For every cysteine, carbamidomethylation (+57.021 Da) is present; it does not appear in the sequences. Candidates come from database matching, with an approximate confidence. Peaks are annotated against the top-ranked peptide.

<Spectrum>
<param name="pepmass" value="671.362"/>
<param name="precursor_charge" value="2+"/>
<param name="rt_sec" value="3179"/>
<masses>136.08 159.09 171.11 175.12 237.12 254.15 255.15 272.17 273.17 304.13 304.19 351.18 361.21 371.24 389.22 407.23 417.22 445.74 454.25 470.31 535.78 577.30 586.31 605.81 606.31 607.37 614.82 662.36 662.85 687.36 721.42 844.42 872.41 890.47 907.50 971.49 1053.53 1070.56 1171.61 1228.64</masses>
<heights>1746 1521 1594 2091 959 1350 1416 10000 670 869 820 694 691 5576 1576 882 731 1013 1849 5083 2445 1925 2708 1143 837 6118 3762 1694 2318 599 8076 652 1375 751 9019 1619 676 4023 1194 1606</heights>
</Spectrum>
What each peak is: 136.08 imm(Y), 159.09 imm(W), 171.11 b2, 175.12 y1, 254.15 b3-18, 255.15 y2-17, 272.17 y2, 304.19 y5(2+), 351.18 int NHV, 361.21 y6(2+), 371.24 y3, 417.22 b4-18, 445.74 y7-17(2+), 454.25 y7(2+), 470.31 y4, 535.78 b9(2+), 577.30 y9-18(2+), 586.31 y9(2+), 605.81 y10-18(2+), 606.31 y10-17(2+), 607.37 y5, 614.82 y10(2+), 662.36 p-18(2+), 662.85 p-17(2+), 721.42 y6, 844.42 a7, 872.41 b7, 890.47 y7-17, 907.50 y7, 971.49 b8, 1070.56 b9, 1171.61 y9, 1228.64 y10
Candidates:
1. IGTYWNHVVPR, probability 0.99
Intensity explained: 93% | Backbone bonds with an ion: 9 of 10 | Species: Homo sapiens | Precursor neutral mass: 1340.709 Da | Residues the ladder does not order: T3-Y4

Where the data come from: Sample from Homo sapiens. The technique used to fragment the peptides was HCD.